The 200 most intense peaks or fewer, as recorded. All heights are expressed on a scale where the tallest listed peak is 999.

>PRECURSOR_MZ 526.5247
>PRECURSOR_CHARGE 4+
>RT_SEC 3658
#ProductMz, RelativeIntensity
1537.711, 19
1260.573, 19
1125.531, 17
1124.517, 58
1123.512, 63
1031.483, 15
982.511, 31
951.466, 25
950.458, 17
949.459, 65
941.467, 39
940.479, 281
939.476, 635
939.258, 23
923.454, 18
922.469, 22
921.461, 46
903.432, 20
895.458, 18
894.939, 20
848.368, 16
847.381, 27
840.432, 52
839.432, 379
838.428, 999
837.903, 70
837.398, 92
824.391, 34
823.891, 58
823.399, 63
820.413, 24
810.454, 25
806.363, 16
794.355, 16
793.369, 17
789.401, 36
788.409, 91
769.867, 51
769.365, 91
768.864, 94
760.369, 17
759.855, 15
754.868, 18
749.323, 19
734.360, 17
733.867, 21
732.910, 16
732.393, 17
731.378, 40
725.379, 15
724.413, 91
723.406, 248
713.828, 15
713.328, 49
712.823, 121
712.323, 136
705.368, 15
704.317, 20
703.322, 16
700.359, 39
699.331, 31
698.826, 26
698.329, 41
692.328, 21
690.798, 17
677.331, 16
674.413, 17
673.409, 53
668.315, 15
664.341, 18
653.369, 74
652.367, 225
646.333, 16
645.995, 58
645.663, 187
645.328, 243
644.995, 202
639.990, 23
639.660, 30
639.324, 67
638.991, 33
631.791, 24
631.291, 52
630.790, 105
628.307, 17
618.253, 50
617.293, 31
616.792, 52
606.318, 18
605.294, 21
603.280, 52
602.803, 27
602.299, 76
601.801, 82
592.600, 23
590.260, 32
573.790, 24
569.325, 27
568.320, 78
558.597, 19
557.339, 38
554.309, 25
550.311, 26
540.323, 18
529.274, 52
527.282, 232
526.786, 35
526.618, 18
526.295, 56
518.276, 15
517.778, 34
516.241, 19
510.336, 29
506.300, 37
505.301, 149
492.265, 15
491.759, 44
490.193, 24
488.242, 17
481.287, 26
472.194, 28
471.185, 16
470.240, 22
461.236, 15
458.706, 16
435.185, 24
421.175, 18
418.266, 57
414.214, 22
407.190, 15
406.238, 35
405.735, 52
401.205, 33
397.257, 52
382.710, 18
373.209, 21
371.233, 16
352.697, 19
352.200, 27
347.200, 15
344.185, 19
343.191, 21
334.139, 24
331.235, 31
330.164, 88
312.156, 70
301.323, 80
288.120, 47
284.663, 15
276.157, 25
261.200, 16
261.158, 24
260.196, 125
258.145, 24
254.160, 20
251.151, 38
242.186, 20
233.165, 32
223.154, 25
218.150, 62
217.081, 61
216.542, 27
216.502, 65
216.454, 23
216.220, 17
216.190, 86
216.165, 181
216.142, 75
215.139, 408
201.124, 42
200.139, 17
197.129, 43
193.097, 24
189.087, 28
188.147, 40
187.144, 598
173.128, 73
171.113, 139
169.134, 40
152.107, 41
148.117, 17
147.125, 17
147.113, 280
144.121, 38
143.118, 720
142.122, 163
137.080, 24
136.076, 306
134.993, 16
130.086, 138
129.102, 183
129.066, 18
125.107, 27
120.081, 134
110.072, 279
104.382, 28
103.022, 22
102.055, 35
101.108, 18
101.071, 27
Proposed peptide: GIPRINSYGYGDHYIHIK
Assignment confidence: 0.99
PTMs: none
Chemical formula: C97H143N27O26
Error: -0.0 ppm
Matched intensity: 27%
Cleavages seen: 9 of 17
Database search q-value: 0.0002
Protein match: DnaJ homolog subfamily A member 3, mitochondrial (Dnaja3, Q99M87)
Organism: Mus musculus
Observed mass: 2102.070 Da
Residues the ladder does not order: G1-I2, P3-Y8, G9-Y10, G11-D12
Ion assignments:
101.108 immonium K
110.072 immonium H
129.102 y1-H2O
130.086 y1-NH3
136.076 immonium Y
137.080 immonium Y isotope
143.118 a2
144.121 a2 isotope
147.113 y1
148.117 y1 isotope
171.113 b2
242.186 y2-H2O
260.196 y2
261.200 y2 isotope
397.257 y3
405.735 y6++
406.238 y6++ isotope
414.214 internal-HYI
471.185 internal-SYGY
481.287 internal-PRIN
491.759 y8++
492.265 y8++ isotope
510.336 y4
568.320 internal-PRINS
569.325 internal-PRINS isotope
601.801 y10++
602.299 y10++ isotope
602.803 y10++ 2nd isotope
644.995 y16+++
645.328 y16+++ isotope
645.663 y16+++ 2nd isotope
645.995 y16+++ 3rd isotope
673.409 y5
674.413 y5 isotope
731.378 internal-PRINSY
810.454 y6
982.511 y8

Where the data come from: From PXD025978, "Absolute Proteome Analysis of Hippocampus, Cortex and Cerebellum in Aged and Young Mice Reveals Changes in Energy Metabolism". The sample material stems from Mus musculus. Sample conditions: strain: C57BL/10J; extract: SDS lysate, MED FASP LysC and trypsin digest. Digestion of the proteins employed trypsin. These are HCD spectra acquired on Q Exactive HF.